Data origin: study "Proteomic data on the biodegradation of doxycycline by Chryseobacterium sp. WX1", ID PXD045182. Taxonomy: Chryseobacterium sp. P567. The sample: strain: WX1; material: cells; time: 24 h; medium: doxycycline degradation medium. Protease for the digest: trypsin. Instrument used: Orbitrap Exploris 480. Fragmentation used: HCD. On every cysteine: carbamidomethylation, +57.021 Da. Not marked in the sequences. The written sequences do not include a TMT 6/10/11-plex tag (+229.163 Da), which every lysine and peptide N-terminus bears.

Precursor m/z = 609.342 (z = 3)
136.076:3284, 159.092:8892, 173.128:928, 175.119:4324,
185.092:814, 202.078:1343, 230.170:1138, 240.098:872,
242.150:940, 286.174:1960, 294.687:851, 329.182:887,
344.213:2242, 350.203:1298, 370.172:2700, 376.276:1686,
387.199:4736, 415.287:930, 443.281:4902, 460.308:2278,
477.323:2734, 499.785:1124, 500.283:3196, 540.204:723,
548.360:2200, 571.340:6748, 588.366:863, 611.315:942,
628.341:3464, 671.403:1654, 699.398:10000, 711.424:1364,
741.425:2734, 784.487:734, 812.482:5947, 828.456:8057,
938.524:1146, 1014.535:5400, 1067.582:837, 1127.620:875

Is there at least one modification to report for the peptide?
The answer is no.

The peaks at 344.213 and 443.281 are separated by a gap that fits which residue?
The difference is 99.068, which corresponds to valine (V), residue mass 99.068.

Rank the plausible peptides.
NVQQLWSLQIPDR
Match probability: 0.99

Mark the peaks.
imm. W (159.092) | y1+ (175.119) | tag ion (230.170) | int QL (242.150) | int SLQ (329.182) | b1+ (344.213) | y3-NH3+ (370.172) | y3+ (387.199) | a2+ (415.287) | b2+ (443.281) | y4+ (500.283) | b3+ (571.340) | y5-NH3+ (611.315) | y5+ (628.341) | a4+ (671.403) | b4+ (699.398) | y6+ (741.425) | a5+ (784.487) | b5+ (812.482) | y7+ (828.456) | y8+ (1014.535) | b7-H2O+ (1067.582) | y9+ (1127.620)

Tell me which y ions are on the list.
y1, y3, y4, y5, y6, y7, y8 and y9.

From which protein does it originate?
Serine hydrolase (AOB46_18390, A0A0N0IUL6, Chryseobacterium indologenes), residues 283 to 295 (not unique: other genes encoding it, 1).

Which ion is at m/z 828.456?
m/z 828.456 is identified as y7+, representing the last 7 residues (SLQIPDR), charge 1+.